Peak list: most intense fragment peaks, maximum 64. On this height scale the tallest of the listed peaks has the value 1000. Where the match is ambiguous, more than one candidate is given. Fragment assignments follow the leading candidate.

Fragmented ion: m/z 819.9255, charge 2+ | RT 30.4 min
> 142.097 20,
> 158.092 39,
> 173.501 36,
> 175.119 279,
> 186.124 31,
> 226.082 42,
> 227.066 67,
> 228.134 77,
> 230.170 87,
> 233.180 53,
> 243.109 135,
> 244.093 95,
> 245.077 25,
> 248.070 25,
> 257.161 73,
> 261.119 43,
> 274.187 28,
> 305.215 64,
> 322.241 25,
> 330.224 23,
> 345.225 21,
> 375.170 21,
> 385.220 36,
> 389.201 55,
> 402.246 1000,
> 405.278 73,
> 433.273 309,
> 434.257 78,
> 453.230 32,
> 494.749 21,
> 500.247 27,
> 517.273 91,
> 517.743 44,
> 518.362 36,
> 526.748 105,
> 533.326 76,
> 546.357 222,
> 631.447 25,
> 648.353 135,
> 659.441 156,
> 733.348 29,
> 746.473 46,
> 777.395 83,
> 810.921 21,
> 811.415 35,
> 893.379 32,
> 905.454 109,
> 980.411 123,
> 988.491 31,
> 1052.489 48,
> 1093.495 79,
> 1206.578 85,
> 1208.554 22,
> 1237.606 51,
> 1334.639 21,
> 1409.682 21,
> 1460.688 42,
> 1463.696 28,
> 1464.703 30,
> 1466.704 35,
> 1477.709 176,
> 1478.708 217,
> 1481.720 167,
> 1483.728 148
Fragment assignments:
175.119,y1
274.187,y2
345.225,y3
402.246,y4
517.273,y5
733.348,y7
893.379,y8
980.411,y9
1093.495,y10
1206.578,y11
433.273,b1
546.357,b2
659.441,b3
746.473,b4
1237.606,b8
158.092,y1-17
257.161,y2-17
385.220,y4-17
500.247,y5-17
405.278,a1
518.362,a2
631.447,a3
810.921,precursor-18^2
811.415,precursor-17^2
227.066,int. ED-18
228.134,int. GAV
244.093,int. DGA
245.077,int. ED
248.070,int. SC(+57.02)
305.215,tag ion
Interpretation: (+304.21)-QLISC(+57.02)SEDGAVR (confident)
Monoisotopic mass: 1637.8368 Da; Intensity explained: 59%; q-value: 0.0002; Source protein: WD repeat-containing protein 41 (Wdr41, B2RYI7); Residues: 336-347; Protein's organism: Rattus norvegicus; Neutral mass: 1637.836 Da

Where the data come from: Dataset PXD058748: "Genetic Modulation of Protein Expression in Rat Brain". Sample origin: Rattus norvegicus. Sample details: material: whole brain. The digestion used trypsin. For these measurements the instrument was Orbitrap Fusion and fragmentation was done by HCD.